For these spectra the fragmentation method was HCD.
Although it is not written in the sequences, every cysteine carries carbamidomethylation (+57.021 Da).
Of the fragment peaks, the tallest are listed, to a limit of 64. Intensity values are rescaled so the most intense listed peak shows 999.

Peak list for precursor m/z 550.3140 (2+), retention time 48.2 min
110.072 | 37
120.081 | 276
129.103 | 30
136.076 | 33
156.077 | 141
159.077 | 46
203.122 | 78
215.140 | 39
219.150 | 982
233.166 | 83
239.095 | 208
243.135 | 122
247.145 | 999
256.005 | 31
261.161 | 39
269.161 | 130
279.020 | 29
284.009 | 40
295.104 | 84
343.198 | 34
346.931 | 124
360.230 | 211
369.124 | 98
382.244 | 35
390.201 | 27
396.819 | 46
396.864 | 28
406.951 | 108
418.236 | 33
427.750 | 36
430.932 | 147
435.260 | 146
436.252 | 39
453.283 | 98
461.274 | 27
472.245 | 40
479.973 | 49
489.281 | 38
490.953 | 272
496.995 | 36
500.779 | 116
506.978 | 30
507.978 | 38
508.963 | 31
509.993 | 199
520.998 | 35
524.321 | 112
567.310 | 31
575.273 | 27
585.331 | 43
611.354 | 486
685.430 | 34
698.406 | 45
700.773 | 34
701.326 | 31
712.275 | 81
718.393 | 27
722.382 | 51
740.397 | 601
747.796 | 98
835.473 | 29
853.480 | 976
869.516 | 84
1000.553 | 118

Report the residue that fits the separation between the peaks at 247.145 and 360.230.
A difference of 113.085 is observed; it matches leucine or isoleucine (L/I), residue mass 113.084.

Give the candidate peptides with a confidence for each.
VFLESAALIH (99%)

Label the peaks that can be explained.
247.145 is b(2), 219.150 is a(2), 853.480 is y(8), 740.397 is y(7), 611.354 is y(6), 120.081 is F immonium, 360.230 is b(3), 156.077 is y(1), 269.161 is y(2), 243.135 is internal LE, 1000.553 is y(9), 500.779 is y(9)++, 524.321 is y(5), 453.283 is y(4), 233.166 is internal FL-CO, 722.382 is y(7)-H2O, 159.077 is internal SA, 215.140 is internal LE-CO, 261.161 is internal FL, 110.072 is H immonium, 382.244 is y(3), 343.198 is internal SAAL, 418.236 is y(8)-H2O++, 835.473 is y(8)-H2O

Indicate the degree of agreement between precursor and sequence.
+5.5 ppm, based on a calculated m/z of 550.3109.